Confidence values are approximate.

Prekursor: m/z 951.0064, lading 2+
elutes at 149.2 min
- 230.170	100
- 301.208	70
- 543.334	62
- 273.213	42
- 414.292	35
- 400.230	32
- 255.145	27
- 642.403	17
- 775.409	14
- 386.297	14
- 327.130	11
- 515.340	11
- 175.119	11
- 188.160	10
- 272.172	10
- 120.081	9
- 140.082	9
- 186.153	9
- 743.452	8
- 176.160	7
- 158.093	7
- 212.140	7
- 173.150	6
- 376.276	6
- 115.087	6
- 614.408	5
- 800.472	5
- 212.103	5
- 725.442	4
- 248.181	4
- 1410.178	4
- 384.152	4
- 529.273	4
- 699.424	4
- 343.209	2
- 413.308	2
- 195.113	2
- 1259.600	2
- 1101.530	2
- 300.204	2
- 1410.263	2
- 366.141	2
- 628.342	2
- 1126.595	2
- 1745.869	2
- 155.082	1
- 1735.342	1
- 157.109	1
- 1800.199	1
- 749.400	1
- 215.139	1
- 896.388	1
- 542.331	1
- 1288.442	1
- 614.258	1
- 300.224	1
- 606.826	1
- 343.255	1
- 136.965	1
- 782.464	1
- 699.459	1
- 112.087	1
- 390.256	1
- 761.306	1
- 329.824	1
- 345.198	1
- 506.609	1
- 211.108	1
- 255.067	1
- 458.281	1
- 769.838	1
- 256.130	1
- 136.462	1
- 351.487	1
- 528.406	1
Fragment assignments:
y1: 175.119
y2: 272.172
y3: 343.209
y4: 400.230
y5: 529.273
y6: 628.342
y7: 775.409
y11: 1101.530
y13: 1259.600
b1: 301.208
b2: 414.292
b3: 543.334
b4: 642.403
b5: 743.452
b6: 800.472
b10: 1126.595
y1-H2O: 157.109
y1-NH3: 158.093
y2-NH3: 255.145
b5-H2O: 725.442
b6-H2O: 782.464
a1: 273.213
a2: 386.297
a3: 515.340
a4: 614.408
internal GP: 155.082
internal GPG: 212.103
internal TGP: 256.130
internal PGGD: 327.130
imm. R-NH3: 112.087
imm. F: 120.081
whole tag: 230.170
Peptide call: (tmt)-AIEVTGPGGDFVEGAPR (0.99)
Chemical formula: C81[13C]4H134N21[15N]O27
Error: +4.7 ppm
Matched intensity: 82%
Organism: Emiliania huxleyi
Precursor neutral mass: 1899.998 Da
Residues the ladder does not order: P7-D10

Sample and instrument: Sample from Emiliania huxleyi. Quantitative TMT proteomics of whole-cell Emiliania huxleyi proteome over a 24 hour light/dark cycle, and comparing calcifying C-cells with non-calcifying N-cells. The design samples time points across the diel cycle. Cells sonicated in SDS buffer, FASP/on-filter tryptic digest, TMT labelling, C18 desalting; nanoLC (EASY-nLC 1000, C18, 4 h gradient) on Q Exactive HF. Proteolysis was carried out with trypsin. Acquisition details: instrument Q Exactive HF, fragmentation HCD.